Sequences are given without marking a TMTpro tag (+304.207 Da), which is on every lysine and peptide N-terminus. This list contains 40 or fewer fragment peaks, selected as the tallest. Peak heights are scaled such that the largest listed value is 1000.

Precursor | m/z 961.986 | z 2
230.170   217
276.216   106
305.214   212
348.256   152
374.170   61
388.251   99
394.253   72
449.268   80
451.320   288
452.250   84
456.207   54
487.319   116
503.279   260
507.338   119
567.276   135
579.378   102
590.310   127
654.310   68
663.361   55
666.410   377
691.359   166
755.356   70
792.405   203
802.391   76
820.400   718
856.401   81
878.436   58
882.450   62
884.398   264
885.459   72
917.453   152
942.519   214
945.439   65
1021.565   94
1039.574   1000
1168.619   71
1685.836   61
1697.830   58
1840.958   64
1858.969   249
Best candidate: M(+15.99)DSTEPP(+15.99)YSQK
Confidence in the match: 0.70
Also possible: none of these 0.30
Measured neutral mass: 1921.957 Da
Interpreted peaks: 305.214 [whole tag], 374.170 [internal PP(+15.99)Y], 451.320 [y1], 452.250 [b1], 503.279 [b2-CH4SO], 567.276 [b2], 579.378 [y2], 590.310 [b3-CH4SO], 654.310 [b3], 666.410 [y3], 691.359 [b4-CH4SO], 755.356 [b4], 820.400 [b5-CH4SO], 856.401 [a5], 884.398 [b5], 917.453 [b6-CH4SO], 942.519 [y5], 1021.565 [y6-H2O], 1039.574 [y6], 1168.619 [y7]

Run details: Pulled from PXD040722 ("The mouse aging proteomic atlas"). The origin of the sample is Mus musculus. Conditions of this sample: strain: C57BL/6J; genotype: wild type; mixed in run: ages 6, 15, 24 and 30 months. Digest: trypsin. The spectra were recorded on Orbitrap Fusion Lumos.